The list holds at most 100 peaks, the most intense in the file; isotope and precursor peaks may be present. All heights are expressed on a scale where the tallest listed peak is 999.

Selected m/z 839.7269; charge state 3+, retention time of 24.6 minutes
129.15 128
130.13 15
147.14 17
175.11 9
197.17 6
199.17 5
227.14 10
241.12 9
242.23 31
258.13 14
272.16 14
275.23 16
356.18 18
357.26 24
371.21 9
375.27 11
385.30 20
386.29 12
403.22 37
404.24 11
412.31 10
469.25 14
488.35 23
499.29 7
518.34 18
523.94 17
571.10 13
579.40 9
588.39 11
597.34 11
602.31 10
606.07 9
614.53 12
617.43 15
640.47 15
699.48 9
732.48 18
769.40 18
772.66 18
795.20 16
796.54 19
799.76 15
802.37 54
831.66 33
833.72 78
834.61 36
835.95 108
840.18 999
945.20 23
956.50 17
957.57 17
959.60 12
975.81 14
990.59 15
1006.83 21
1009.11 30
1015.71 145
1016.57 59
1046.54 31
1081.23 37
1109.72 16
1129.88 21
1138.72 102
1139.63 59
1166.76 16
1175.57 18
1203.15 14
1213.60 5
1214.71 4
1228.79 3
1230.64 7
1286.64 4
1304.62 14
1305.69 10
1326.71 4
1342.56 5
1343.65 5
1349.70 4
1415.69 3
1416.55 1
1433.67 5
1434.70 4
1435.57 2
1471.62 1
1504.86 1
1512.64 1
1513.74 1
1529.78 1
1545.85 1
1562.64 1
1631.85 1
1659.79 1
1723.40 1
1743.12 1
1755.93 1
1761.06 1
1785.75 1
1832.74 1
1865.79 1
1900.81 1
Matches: {"IKDMPEELQEEEGQEDVNEKK": 0.99}
Elemental formula: C104H169N27O43S; Precursor error: +0.0 ppm; Bonds covered: 15 of 20; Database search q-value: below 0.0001; Protein: Protein Shroom3 (Shroom3, Q9QXN0); Residues: 1753-1773; Taxon: Mus musculus
What each peak is: 129.15: y1-18 | 147.14: y1 | 242.23: b2 | 258.13: y2-17 | 275.23: y2 | 357.26: b3 | 488.35: b4 | 518.34: y4 | 523.94: y9^2 | 579.40: y10-18^2 | 588.39: y10^2 | 602.31: y15^3 | 617.43: y5 | 732.48: y6 | 772.66: y13-18^2 | 802.37: y20^3 | 833.72: p-18^3 | 956.50: b8 | 1015.71: y17^2 | 1046.54: y9 | 1081.23: y18^2 | 1138.72: y19^2 | 1175.57: y10 | 1213.60: b10 | 1214.71: b10 13C | 1286.64: y11-18 | 1304.62: y11 | 1305.69: y11 13C | 1342.56: b11 | 1343.65: b11 13C | 1415.69: y12-18 | 1416.55: y12-18 13C | 1433.67: y12 | 1434.70: y12 13C | 1471.62: b12 | 1785.75: b15 | 1900.81: b16

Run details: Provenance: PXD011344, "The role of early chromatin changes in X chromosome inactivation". Sample species: Mus musculus. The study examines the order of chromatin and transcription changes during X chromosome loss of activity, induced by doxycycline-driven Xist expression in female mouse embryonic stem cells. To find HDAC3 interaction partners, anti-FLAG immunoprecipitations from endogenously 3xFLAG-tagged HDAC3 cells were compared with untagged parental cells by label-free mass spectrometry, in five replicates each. Experimental condition: strain: TX1072 female embryonic stem cell line or derived clone; material: embryonic stem cell nuclear extract; extract: anti-FLAG immunoprecipitation, on-bead digest. Digestion: trypsin. MS/MS on Orbitrap Fusion, fragmentation by HCD. The fragment scans are low resolution (about ±0.5 m/z).